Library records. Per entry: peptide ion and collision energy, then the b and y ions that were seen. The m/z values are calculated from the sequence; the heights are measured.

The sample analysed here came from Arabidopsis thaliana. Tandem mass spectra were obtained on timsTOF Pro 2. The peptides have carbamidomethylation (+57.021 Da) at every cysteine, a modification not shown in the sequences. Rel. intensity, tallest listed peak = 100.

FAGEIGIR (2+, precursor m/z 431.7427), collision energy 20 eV
[219.1128,89.60%] "b2",
[458.3085,100.00%] "y4",
[518.2609,6.95%] "b5",
[587.3511,72.90%] "y5",
[644.3726,95.85%] "y6",
[715.4097,51.37%] "y7"

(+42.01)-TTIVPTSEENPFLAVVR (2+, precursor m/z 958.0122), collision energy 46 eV
[358.1973,100.00%] "b3",
[373.2558,43.90%] "y3",
[444.2929,40.65%] "y4",
[457.2657,41.06%] "b4",
[557.3770,42.68%] "y5",
[704.4454,61.77%] "y6",
[801.4981,24.39%] "y7",
[915.5411,21.14%] "y8",
[1173.6262,37.79%] "y10",
[1260.6583,10.97%] "y11",
[1361.7059,22.36%] "y12",
[1458.7587,47.14%] "y13",
[1557.8271,4.47%] "y14"

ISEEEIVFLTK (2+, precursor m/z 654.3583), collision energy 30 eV
[248.1605,68.26%] "y2",
[459.2086,73.00%] "b4",
[588.2512,100.00%] "b5",
[607.3813,58.74%] "y5",
[701.3352,70.65%] "b6",
[720.4655,56.35%] "y6",
[849.5081,65.09%] "y7",
[978.5506,70.65%] "y8",
[1107.5933,79.35%] "y9",
[1194.6252,57.13%] "y10"

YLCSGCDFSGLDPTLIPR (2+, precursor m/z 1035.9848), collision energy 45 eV
[272.1717,55.27%] "y2",
[581.2388,48.78%] "b5",
[696.4403,46.34%] "y6",
[741.2695,100.00%] "b6",
[811.4672,56.10%] "y7",
[924.5513,58.54%] "y8",
[981.5728,55.27%] "y9",
[1003.3648,69.09%] "b8",
[1068.6047,65.87%] "y10",
[1330.7002,52.05%] "y12",
[1375.5293,36.60%] "b12",
[1686.7139,47.14%] "b15"

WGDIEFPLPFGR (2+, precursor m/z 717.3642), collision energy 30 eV
[359.1350,23.84%] "b3",
[476.2616,56.15%] "y4",
[601.2617,100.00%] "b5",
[686.3984,60.01%] "y6",
[962.5094,52.29%] "y8",
[1075.5935,20.76%] "y9",
[1190.6205,77.69%] "y10"

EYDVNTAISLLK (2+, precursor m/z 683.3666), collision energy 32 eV
[408.1401,100.00%] "b3",
[460.3130,98.34%] "y4",
[573.3970,65.28%] "y5",
[621.2515,85.94%] "b5",
[644.4341,81.01%] "y6",
[745.4818,48.75%] "y7",
[859.5247,88.43%] "y8",
[958.5931,84.28%] "y9",
[1073.6201,17.36%] "y10",
[1106.5364,27.27%] "b10"

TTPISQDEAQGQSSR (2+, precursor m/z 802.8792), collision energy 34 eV
[262.1510,100.00%] "y2",
[534.2631,65.92%] "y5",
[662.3217,45.46%] "y6",
[733.3588,56.05%] "y7",
[862.4013,62.89%] "y8",
[977.4283,58.35%] "y9",
[1105.4868,21.97%] "y10",
[1192.5189,68.16%] "y11",
[1402.6558,15.15%] "y13"

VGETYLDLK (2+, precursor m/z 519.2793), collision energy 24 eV
[286.1397,49.29%] "b3",
[375.2238,39.01%] "y3",
[488.3079,34.03%] "y4",
[651.3712,31.20%] "y5",
[663.3348,26.25%] "b6",
[752.4189,75.88%] "y6",
[881.4615,40.06%] "y7",
[891.4458,16.66%] "b8",
[938.4829,100.00%] "y8"

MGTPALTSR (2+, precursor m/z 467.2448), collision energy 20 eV
[290.1169,70.95%] "b3",
[476.2827,62.40%] "y4",
[547.3198,95.70%] "y5",
[644.3726,100.00%] "y6",
[745.4203,32.47%] "y7",
[802.4418,89.75%] "y8"

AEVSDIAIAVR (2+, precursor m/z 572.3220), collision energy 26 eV
[300.1554,7.33%] "b3",
[387.1874,70.02%] "b4",
[458.3085,37.99%] "y4",
[529.3456,69.34%] "y5",
[615.2985,32.67%] "b6",
[642.4297,32.67%] "y6",
[757.4567,77.98%] "y7",
[844.4887,100.00%] "y8",
[943.5571,61.33%] "y9",
[1072.5997,54.69%] "y10"

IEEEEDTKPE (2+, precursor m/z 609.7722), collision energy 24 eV
[372.1765,81.30%] "b3",
[373.2082,37.40%] "y3",
[501.2191,100.00%] "b4",
[589.2828,64.01%] "y5",
[718.3254,55.42%] "y6",
[745.2886,30.93%] "b6",
[846.3364,45.31%] "b7",
[847.3680,38.13%] "y7",
[974.4313,60.45%] "b8",
[976.4106,79.15%] "y8",
[1105.4531,20.86%] "y9"

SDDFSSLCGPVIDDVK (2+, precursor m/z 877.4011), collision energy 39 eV
[318.0932,100.00%] "b3",
[465.1616,55.57%] "b4",
[476.2351,57.23%] "y4",
[552.1936,40.55%] "b5",
[589.3192,33.33%] "y5",
[639.2256,58.89%] "b6",
[752.3098,68.90%] "b7",
[785.4404,35.55%] "y7",
[842.4618,73.34%] "y8",
[969.3618,23.33%] "b9",
[1002.4924,63.87%] "y9",
[1115.5765,27.78%] "y10",
[1202.6085,43.33%] "y11",
[1278.5671,20.56%] "b12",
[1289.6406,11.11%] "y12",
[1607.6893,16.11%] "b15"

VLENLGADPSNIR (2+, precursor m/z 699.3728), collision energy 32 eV
[342.2024,38.48%] "b3",
[489.2780,21.39%] "y4",
[569.3293,11.51%] "b5",
[586.3307,81.88%] "y5",
[626.3508,34.20%] "b6",
[701.3577,23.02%] "y6",
[772.3948,7.24%] "y7",
[812.4149,13.16%] "b8",
[829.4163,100.00%] "y8",
[942.5003,11.84%] "y9",
[1056.5432,29.61%] "y10",
[1185.5858,16.11%] "y11"

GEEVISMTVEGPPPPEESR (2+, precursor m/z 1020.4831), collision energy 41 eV
[520.2361,55.57%] "y4",
[615.2985,8.89%] "b6",
[714.3417,55.57%] "y6",
[746.3389,41.48%] "b7",
[811.3945,66.65%] "y7",
[847.3866,95.56%] "b8",
[908.4472,55.57%] "y8",
[965.4687,100.00%] "y9",
[1075.4976,39.99%] "b10",
[1094.5112,76.32%] "y10",
[1132.5190,64.45%] "b11",
[1294.6273,40.75%] "y12",
[1425.6678,15.55%] "y13",
[1625.7839,56.30%] "y15"